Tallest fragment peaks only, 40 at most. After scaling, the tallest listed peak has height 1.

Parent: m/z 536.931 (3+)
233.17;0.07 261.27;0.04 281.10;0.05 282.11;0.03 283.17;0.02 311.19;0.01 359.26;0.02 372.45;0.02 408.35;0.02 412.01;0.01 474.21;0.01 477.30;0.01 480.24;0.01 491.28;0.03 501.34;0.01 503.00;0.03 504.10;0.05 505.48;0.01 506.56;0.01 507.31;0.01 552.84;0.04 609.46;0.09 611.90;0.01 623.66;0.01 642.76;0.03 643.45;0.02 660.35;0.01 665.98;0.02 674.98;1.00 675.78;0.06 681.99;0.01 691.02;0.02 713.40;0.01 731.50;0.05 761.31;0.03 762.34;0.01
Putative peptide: FIMLNLM[Oxidation]HETTDK, fairly high
PTMs: oxidation on M7 | Chemical formula: C70H113N17O22S2 | Calculated monoisotopic mass: 1607.7688 Da | Explained intensity: 67% | Protein match: Anterior gradient protein 3 (AGR3, Q8TD06) | Location: 95-107 | Neutral mass: 1607.771 Da
Peak labels: 233.17 -> a2, 261.27 -> b2, 552.84 -> y9 2+, 609.46 -> y10 2+, 674.98 -> y11 2+, 731.50 -> y12 2+

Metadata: The biological source of the sample is Homo sapiens. Recorded for this sample: strain: T47D; material: cell lysate pull-down eluate; medium: DMEM high glucose with 10% fetal bovine serum. Enzymatic digestion was performed using trypsin. Instrument = LTQ Orbitrap Velos; fragmentation = CID. Fragment m/z values are accurate only to about 0.5.